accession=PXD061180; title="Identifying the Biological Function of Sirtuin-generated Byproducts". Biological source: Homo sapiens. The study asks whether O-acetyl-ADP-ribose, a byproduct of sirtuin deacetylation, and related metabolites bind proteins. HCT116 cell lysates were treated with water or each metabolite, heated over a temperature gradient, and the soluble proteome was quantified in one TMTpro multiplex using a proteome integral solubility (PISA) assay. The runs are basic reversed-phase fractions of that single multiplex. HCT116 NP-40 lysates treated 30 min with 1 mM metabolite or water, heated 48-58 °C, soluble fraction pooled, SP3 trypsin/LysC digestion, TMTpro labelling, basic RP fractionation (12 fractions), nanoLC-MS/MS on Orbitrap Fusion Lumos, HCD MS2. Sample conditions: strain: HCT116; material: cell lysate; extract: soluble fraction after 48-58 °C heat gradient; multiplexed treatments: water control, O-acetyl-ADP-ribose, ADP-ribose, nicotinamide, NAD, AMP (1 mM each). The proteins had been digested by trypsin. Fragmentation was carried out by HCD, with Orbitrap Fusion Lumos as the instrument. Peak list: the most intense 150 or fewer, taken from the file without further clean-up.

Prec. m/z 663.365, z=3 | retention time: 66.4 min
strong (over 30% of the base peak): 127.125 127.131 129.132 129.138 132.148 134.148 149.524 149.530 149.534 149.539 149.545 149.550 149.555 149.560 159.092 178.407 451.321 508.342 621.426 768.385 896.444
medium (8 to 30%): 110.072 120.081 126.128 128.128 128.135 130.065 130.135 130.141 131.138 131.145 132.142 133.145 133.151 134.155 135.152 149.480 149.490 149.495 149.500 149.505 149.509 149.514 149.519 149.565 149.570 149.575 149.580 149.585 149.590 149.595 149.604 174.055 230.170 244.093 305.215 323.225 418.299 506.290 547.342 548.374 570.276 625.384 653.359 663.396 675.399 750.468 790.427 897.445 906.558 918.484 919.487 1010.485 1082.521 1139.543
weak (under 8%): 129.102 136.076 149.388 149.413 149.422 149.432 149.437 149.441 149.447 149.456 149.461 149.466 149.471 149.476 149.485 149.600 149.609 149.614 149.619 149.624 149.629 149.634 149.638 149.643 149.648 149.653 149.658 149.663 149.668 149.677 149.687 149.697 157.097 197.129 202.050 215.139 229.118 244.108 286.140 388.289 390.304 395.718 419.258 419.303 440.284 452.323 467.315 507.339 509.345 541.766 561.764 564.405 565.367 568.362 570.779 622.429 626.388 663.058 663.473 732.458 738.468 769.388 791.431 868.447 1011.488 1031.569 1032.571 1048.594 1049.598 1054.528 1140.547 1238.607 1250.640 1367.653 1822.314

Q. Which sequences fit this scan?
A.
1. [TMTpro]-NSFDQWGVELGK[TMTpro], probability 0.99

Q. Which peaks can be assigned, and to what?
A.
y(1)	451.32
y(2)	508.34
y(3)	621.43
y(4)	750.47
y(6)	906.56
b(1)	419.26
b(2)	506.29
b(3)	653.36
b(4)	768.39
b(5)	896.44
b(6)	1082.52
b(7)	1139.54
b(8)	1238.61
b(9)	1367.65
y(4)-H2O	732.46
a(5)	868.45
a(6)	1054.53
internal-GVE	286.14
immonium F	120.08
immonium W	159.09
tag ion	305.22
tag reporter	126.13
tag reporter	127.13
tag reporter	127.13
tag reporter	128.13
tag reporter	128.14
tag reporter	129.13
tag reporter	129.14
tag reporter	130.14
tag reporter	130.14
tag reporter	131.14
tag reporter	131.15
tag reporter	132.14
tag reporter	132.15
tag reporter	133.15
tag reporter	133.15
tag reporter	134.15
tag reporter	134.16
tag reporter	135.15
y(1) isotope	452.32
y(2) isotope	509.35
y(3) isotope	622.43
b(4) isotope	769.39
b(5) isotope	897.45
b(7) isotope	1140.55

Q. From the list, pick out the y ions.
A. y1, y2, y3, y4 and y6.